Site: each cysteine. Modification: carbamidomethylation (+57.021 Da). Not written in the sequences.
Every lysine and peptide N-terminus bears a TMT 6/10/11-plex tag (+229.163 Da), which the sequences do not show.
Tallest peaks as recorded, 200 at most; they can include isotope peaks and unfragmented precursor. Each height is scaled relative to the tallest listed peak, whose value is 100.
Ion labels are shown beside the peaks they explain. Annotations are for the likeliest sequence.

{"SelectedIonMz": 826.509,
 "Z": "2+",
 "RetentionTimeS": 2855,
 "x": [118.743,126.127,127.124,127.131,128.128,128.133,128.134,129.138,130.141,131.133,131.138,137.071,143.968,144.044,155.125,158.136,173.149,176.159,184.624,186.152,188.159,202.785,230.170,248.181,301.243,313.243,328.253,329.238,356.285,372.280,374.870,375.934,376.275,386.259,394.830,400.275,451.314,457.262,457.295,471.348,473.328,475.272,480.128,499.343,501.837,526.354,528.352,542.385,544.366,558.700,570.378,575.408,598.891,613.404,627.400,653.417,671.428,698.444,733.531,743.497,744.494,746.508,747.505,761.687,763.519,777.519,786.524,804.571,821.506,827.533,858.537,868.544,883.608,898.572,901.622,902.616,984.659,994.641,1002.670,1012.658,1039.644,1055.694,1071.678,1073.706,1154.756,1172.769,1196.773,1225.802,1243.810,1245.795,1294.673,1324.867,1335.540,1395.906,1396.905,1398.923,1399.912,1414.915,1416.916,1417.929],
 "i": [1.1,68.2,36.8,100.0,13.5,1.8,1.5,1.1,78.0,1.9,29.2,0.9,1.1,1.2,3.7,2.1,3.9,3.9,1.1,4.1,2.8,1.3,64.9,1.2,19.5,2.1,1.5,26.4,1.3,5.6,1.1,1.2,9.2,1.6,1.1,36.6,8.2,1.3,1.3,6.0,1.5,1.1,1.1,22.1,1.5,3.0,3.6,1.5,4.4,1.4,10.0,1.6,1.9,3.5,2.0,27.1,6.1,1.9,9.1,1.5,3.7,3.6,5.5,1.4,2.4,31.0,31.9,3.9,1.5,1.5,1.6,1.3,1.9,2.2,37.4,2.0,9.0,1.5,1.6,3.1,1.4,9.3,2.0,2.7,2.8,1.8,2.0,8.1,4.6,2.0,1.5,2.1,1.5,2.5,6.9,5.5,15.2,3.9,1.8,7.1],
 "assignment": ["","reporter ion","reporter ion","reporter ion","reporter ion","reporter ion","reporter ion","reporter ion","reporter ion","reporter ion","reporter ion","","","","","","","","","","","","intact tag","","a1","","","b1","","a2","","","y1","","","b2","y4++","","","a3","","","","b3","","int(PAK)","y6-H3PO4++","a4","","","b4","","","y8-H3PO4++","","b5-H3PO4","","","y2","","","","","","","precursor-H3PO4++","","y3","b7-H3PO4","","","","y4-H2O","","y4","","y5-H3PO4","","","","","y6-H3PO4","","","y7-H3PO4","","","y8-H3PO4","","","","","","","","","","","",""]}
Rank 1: VAVAT[Phospho]PAKK
How sure: high
Molecular formula: C64[13C]12H134N14[15N]3O20P | Backbone bonds with an ion: 8 of 8 | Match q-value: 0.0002 | Organism: Homo sapiens

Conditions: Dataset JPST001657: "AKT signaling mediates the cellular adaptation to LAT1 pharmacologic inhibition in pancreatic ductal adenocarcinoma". Species sampled: Homo sapiens. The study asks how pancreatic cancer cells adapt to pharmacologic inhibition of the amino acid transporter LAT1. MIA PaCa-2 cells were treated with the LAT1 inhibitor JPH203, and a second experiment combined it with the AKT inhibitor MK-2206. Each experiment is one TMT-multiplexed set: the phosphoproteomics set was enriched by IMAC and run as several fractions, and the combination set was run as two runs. The enzyme used for digestion was trypsin. What were the spectra measured on? Q Exactive.